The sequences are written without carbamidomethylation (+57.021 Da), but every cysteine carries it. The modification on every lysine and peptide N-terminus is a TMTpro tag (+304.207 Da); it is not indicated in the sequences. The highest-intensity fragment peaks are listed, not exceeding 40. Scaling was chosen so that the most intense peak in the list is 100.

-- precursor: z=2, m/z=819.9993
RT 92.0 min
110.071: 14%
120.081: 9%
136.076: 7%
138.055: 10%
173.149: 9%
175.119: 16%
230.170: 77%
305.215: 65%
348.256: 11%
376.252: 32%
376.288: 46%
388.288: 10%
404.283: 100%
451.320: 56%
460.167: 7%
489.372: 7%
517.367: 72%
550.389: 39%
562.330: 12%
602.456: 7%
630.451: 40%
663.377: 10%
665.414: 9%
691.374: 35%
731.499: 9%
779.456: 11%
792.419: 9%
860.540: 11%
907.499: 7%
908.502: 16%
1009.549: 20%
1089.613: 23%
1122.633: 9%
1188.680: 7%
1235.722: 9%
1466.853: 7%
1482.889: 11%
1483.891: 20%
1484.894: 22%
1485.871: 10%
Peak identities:
mz,ion
305.215,cleaved tag
376.288,a(1)
404.283,b(1)
451.320,y(1)
460.167,internal TEND
489.372,a(2)
517.367,b(2)
550.389,y(2)
602.456,a(3)
630.451,b(3)
665.414,y(3)
731.499,b(4)
779.456,y(4)
860.540,b(5)
908.502,y(5)
1009.549,y(6)
1089.613,b(7)
1122.633,y(7)
1188.680,b(8)
1235.722,y(8)
Proposed peptide: VLITENDVK
Probability: 99%
Mods: only the fixed ones
Formula: C61[13C]14H129N13[15N]4O22
Monoisotopic mass: 1637.9849 Da
Precursor error: -0.5 ppm
Explained intensity: 63%
Cleavages seen: 8 of 8
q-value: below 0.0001
Protein match: ATPase WRNIP1 (WRNIP1, Q96S55)
Order taken from the database: none

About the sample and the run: The sample material stems from Homo sapiens. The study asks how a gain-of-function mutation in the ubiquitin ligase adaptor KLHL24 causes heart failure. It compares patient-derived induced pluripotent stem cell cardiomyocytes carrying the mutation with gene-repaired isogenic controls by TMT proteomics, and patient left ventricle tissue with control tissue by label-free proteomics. Cleavage enzyme: trypsin. Note that the data were acquired on Orbitrap Exploris 480 with HCD fragmentation.